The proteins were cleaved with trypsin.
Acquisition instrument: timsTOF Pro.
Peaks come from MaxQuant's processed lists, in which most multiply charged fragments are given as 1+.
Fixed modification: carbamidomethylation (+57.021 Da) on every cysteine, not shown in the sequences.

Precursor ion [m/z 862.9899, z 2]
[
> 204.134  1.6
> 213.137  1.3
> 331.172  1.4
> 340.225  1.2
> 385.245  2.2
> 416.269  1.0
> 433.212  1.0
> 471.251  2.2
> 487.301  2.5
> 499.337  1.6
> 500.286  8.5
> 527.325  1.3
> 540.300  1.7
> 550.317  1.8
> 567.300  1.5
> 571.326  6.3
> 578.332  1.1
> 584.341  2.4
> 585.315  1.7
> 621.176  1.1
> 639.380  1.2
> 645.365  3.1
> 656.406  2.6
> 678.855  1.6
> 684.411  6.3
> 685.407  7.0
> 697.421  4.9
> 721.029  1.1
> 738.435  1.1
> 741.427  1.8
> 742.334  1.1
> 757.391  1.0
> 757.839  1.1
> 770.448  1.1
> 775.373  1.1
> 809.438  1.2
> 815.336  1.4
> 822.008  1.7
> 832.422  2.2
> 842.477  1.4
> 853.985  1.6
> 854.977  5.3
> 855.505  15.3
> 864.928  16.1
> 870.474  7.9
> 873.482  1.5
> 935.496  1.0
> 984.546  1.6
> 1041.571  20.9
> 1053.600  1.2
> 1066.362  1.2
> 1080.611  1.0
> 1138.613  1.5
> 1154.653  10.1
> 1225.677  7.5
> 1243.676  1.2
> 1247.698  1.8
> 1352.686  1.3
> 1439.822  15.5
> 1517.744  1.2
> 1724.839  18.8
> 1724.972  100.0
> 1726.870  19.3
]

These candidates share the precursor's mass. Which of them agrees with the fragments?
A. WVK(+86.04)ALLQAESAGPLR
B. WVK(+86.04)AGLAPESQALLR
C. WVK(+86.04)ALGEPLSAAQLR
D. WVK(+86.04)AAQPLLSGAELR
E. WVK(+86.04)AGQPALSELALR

C, peptide WVK(+86.04)ALGEPLSAAQLR. The counts of b and y ions that match are 7 for A, 7 for B, 15 for C, 5 for D and 5 for E.

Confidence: very likely
What each peak is:
mz,ion
416.269,y3 +QLR
487.301,y4 +A
645.365,y6 +SA
855.505,y8 +PL
984.546,y9 +E
1041.571,y10 +G
1154.653,y11 +L
1225.677,y12 +A
1439.822,y13 +K(+86.04)
500.286,b3 +WVK(+86.04)
571.326,b4 +A
684.411,b5 +L
741.427,b6 +G
870.474,b7 +E
1080.611,b9 +PL
842.477,a7
853.985,precursor-H2O²⁺
1724.972,precursor
385.245,VK(+86.04)A internal